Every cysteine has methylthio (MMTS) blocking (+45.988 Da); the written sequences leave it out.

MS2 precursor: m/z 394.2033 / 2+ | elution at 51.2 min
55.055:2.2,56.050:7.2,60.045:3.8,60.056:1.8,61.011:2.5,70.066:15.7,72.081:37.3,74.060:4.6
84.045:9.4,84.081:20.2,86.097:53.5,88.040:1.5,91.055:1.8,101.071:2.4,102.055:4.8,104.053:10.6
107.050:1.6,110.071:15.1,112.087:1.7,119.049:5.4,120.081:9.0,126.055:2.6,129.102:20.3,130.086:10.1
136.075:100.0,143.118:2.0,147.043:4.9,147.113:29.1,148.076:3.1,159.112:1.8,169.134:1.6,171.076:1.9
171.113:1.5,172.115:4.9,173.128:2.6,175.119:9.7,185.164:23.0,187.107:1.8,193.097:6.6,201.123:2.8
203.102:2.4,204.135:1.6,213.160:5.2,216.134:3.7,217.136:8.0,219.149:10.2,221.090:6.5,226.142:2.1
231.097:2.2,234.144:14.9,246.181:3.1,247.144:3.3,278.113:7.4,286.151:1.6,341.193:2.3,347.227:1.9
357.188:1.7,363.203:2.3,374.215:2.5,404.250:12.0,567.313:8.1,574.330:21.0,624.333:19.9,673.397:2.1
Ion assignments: 147.113 = y1 +K; 234.144 = y2 +S; 347.227 = y3 +L; 404.250 = y4 +G; 567.313 = y5 +Y; 624.333 = y6 +G; 221.090 = b2 +YG; 129.102 = y1-H2O; 130.086 = y1-NH3; 216.134 = y2-H2O; 193.097 = a2; 143.118 = GL-CO internal; 171.113 = GL internal; 173.128 = LS-CO internal; 201.123 = LS internal; 278.113 = GYG internal; 60.045 = imm(S); 84.081 = imm(K-NH3); 86.097 = imm(L/I); 136.075 = imm(Y)
First choice: YGYGLSK
Reliability: firm
Alternatives: none in contention
Molecular formula: C37H54N8O11
Intensity explained: 56%
Protein match: Carboxypeptidase S (CPS1, P27614)
Location: 443-449
Protein's organism: Saccharomyces cerevisiae
Stretches of unproven order: none

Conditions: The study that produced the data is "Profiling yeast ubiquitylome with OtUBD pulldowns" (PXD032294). Sample organism: Saccharomyces cerevisiae. Recorded for this sample: material: whole cell lysate, affinity pulldown eluate; medium: YPD; time: mid-exponential phase. The digestion used trypsin. The instrument used was Q Exactive.